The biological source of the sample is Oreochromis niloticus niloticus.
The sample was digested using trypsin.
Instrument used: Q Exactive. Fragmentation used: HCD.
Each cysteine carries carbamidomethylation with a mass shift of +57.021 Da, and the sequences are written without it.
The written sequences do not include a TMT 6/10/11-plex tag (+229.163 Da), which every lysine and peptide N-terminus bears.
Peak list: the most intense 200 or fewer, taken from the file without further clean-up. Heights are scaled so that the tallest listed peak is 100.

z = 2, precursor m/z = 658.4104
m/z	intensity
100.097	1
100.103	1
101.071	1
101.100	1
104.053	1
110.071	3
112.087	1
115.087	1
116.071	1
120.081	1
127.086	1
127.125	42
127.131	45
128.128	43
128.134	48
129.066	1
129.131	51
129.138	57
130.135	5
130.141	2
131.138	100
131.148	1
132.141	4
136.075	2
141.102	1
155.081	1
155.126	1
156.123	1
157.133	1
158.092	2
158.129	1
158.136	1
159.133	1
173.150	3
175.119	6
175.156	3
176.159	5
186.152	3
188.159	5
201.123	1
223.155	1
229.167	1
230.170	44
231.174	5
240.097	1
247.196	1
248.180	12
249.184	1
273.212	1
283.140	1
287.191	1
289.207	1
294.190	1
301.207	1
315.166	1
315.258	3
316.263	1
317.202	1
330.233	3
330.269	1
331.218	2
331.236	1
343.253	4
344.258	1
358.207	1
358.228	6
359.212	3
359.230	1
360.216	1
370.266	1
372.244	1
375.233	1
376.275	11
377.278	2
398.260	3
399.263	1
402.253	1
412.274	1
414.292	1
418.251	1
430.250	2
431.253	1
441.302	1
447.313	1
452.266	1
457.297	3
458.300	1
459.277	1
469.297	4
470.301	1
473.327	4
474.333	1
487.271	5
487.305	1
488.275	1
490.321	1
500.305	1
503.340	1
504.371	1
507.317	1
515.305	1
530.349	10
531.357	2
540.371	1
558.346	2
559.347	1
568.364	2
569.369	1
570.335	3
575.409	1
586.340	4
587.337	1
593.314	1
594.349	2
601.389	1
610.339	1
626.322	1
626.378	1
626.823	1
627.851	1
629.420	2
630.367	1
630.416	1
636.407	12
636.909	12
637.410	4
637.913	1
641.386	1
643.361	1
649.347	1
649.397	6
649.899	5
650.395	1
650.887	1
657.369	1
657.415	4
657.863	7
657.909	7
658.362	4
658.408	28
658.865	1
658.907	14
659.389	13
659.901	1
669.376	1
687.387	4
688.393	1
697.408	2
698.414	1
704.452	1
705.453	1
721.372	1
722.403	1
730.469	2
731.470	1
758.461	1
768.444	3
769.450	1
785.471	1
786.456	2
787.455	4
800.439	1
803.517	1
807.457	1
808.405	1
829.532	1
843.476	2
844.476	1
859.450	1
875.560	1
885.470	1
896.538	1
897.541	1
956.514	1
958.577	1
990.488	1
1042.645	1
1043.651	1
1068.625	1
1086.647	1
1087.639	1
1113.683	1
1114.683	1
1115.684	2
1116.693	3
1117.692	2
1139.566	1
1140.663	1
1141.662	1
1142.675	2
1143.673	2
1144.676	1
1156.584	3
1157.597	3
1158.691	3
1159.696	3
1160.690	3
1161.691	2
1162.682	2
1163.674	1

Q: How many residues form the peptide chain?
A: 7 residues in total.

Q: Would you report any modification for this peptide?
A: No, none.

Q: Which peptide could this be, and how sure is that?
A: QLSERPK - probable, 95%

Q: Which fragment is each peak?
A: tag reporter at 131.138; tag reporter at 129.138; tag reporter at 129.131; tag reporter at 128.134; tag reporter at 127.131; tag ion at 230.170; tag reporter at 128.128; tag reporter at 127.125; precursor 2+ at 658.408; precursor 2+ M+1 at 658.907; a4 at 659.389; y1 at 376.275; a3 at 530.349; b1 at 358.228; precursor-H2O 2+ at 649.397; tag reporter at 130.135; precursor-H2O 2+ M+1 at 649.899; tag ion M+1 at 231.174; y2 at 473.327; b4 at 687.387; tag reporter M+1 at 132.141; a1 at 330.233; tag reporter at 130.141; y3 at 629.420; b5 at 843.476; y1 M+1 at 377.278; a3 M+1 at 531.357; b3 at 558.346; precursor-H2O 2+ M+2 at 650.395; immonium Q at 101.071; b4 M+1 at 688.393; immonium R-NH3 at 112.087; b4-H2O at 669.376; y6 at 958.577; y2 M+1 at 474.333; y4 at 758.461; tag reporter at 131.148; b1 M+1 at 359.230; b5 M+1 at 844.476; b3 M+1 at 559.347; a1 M+1 at 331.236
Probably mixed in: EAYQSMK (2+), giving b2 at 430.250; y2 at 507.317; b3 at 593.314; y3 at 594.349; b4 at 721.372; y4 at 722.403; b5 at 808.405; y5 at 885.470